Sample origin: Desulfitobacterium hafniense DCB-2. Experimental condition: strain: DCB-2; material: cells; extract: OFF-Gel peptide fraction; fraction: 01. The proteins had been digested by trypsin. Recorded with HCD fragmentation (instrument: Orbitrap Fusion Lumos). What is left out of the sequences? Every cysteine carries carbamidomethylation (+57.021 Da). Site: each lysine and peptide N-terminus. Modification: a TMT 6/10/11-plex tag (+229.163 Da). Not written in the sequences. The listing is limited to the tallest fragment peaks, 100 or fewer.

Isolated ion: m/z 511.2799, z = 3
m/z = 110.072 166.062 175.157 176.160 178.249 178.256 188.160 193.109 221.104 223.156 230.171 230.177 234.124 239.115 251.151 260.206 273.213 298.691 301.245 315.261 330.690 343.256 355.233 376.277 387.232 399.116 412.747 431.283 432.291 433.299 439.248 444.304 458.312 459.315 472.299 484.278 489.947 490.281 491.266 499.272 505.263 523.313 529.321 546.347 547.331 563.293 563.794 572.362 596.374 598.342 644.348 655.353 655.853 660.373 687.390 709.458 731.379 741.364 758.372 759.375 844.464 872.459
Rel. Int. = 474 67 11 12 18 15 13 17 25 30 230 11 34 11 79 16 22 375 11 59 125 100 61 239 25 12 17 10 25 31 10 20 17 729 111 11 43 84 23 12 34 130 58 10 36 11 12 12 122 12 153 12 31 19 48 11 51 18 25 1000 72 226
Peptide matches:
1) IEGN[+0.9840]DIHM[+15.9949]K (0.99)
Elemental formula: C60[13C]8H112N14[15N]2O21S; Theoretical neutral mass: 1530.8118 Da; Protein: Formate dehydrogenase (Dhaf_1509, B8FP36)
Assigned peaks: 759.375: b_5, 459.315: y_2-CH4SO, 110.072: imm H, 298.691: y_3-CH4SO 2+, 376.277: y_1, 230.171: cleaved tag, 872.459: b_6, 644.348: b_4, 523.313: y_2, 330.690: y_3 2+, 596.374: y_3-CH4SO, 472.299: b_2, 343.256: b_1, 251.151: int IH, 844.464: a_6, 355.233: y_4-CH4SO 2+, 315.261: a_1, 529.321: b_3, 731.379: a_5, 489.947: prec-CH4SO 3+, 505.263: b_7 2+, 223.156: int IH-CO, 387.232: y_4 2+, 444.304: a_2, 660.373: y_3, 741.364: b_5-H2O, 709.458: y_4-CH4SO